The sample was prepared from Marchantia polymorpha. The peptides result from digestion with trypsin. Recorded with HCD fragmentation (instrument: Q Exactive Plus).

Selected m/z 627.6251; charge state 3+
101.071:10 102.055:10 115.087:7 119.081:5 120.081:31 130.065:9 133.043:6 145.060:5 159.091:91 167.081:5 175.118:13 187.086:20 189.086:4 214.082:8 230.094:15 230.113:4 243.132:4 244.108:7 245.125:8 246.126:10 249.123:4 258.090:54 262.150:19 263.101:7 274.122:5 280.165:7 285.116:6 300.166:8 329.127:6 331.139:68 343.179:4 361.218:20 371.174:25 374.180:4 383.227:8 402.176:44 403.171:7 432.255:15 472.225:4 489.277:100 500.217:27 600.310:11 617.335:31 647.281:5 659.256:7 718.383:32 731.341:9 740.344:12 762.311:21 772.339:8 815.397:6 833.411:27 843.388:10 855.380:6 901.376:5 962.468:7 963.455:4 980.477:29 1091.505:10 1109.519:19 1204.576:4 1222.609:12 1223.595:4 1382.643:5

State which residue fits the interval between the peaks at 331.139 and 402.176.
The spacing of 71.037 matches alanine (A), whose residue mass is 71.037.

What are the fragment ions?
101.071: Imm-Q, 102.055: Imm-E, 120.081: Imm-F, 133.043: Imm-C(cam), 145.060: b2, 159.091: Imm-W, 175.118: y1, 230.094: PC[Carbamidomethyl]-CO internal, 230.113: TQ internal, 243.132: IE internal, 244.108: GW internal, 245.125: y2-NH3, 246.126: C[Carbamidomethyl]I-CO internal, 258.090: PC[Carbamidomethyl] internal, 262.150: y2, 263.101: FD internal, 274.122: C[Carbamidomethyl]I internal, 300.166: y6-H2O++, 329.127: APC[Carbamidomethyl] internal, 331.139: b3, 361.218: y3, 371.174: PC[Carbamidomethyl]I internal, 374.180: a4, 402.176: b4, 432.255: y4, 489.277: y5, 500.217: PC[Carbamidomethyl]IE internal, 600.310: y6-NH3, 617.335: y6, 647.281: PC[Carbamidomethyl]IEF internal, 659.256: b6, 718.383: y7, 731.341: y13-H2O++, 740.344: y13++, 762.311: PC[Carbamidomethyl]IEFD internal, 772.339: b7, 815.397: y8-H2O, 833.411: y8, 962.468: y9-H2O, 963.455: y9-NH3, 980.477: y9, 1091.505: y10-H2O, 1109.519: y10, 1222.609: y11, 1382.643: y12

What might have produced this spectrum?
SGWAPC[Carbamidomethyl]IEFDTQGAVSR
Confidence in the match: secure, 99%

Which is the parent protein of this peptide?
Ribulose bisphosphate carboxylase small subunit, chloroplastic (RBCS, A0A176WD83), residues 95 to 111.

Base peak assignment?
Identity of m/z 489.277: y5 - the last 5 residues (GAVSR), charge 1+.

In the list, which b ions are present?
b2, b3, b4, b6 and b7.